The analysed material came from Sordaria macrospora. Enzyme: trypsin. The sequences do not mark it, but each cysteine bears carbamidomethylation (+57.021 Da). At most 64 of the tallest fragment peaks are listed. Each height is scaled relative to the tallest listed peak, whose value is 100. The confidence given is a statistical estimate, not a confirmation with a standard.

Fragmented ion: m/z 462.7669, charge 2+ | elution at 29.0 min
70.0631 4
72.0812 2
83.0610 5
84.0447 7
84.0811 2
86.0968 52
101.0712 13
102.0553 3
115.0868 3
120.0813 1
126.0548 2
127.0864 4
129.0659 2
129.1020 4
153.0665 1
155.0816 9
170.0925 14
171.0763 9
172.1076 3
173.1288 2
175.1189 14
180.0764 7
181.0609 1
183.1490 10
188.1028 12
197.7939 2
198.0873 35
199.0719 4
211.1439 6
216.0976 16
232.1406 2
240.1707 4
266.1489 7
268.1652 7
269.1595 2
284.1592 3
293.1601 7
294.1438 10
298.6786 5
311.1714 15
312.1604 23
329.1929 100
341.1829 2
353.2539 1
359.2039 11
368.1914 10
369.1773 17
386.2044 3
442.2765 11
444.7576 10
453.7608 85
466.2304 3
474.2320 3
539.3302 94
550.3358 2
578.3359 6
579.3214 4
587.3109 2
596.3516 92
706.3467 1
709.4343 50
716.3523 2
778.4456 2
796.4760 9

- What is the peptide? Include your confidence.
  QSLGPLPGR
Confidence: high, 99%

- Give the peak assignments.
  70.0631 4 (imm P)
72.0812 2 (n/a)
83.0610 5 (n/a)
84.0447 7 (imm Q-NH3)
84.0811 2 (n/a)
86.0968 52 (imm L/I)
101.0712 13 (a1)
102.0553 3 (n/a)
115.0868 3 (n/a)
120.0813 1 (n/a)
126.0548 2 (n/a)
127.0864 4 (internal GP-CO)
129.0659 2 (n/a)
129.1020 4 (n/a)
153.0665 1 (n/a)
155.0816 9 (internal GP)
170.0925 14 (n/a)
171.0763 9 (n/a)
172.1076 3 (n/a)
173.1288 2 (n/a)
175.1189 14 (y1)
180.0764 7 (n/a)
181.0609 1 (n/a)
183.1490 10 (internal PL-CO)
188.1028 12 (a2)
197.7939 2 (n/a)
198.0873 35 (b2-H2O)
199.0719 4 (b2-NH3)
211.1439 6 (internal PL)
216.0976 16 (b2)
232.1406 2 (y2)
240.1707 4 (n/a)
266.1489 7 (n/a)
268.1652 7 (internal LGP)
269.1595 2 (n/a)
284.1592 3 (n/a)
293.1601 7 (n/a)
294.1438 10 (n/a)
298.6786 5 (y6²⁺)
311.1714 15 (b3-H2O)
312.1604 23 (n/a)
329.1929 100 (y3)
341.1829 2 (n/a)
353.2539 1 (n/a)
359.2039 11 (n/a)
368.1914 10 (b4-H2O)
369.1773 17 (b4-NH3)
386.2044 3 (b4)
442.2765 11 (y4)
444.7576 10 (n/a)
453.7608 85 (prec-H2O²⁺)
466.2304 3 (b5-NH3)
474.2320 3 (n/a)
539.3302 94 (y5)
550.3358 2 (n/a)
578.3359 6 (n/a)
579.3214 4 (n/a)
587.3109 2 (n/a)
596.3516 92 (n/a)
706.3467 1 (n/a)
709.4343 50 (y7)
716.3523 2 (n/a)
778.4456 2 (n/a)
796.4760 9 (n/a)
Likely interfering peptide: LKGATSLEIDPSR/3 at m/z 462.92, with y3 359.2039, y4 474.2320, y5 587.3109, y6 716.3523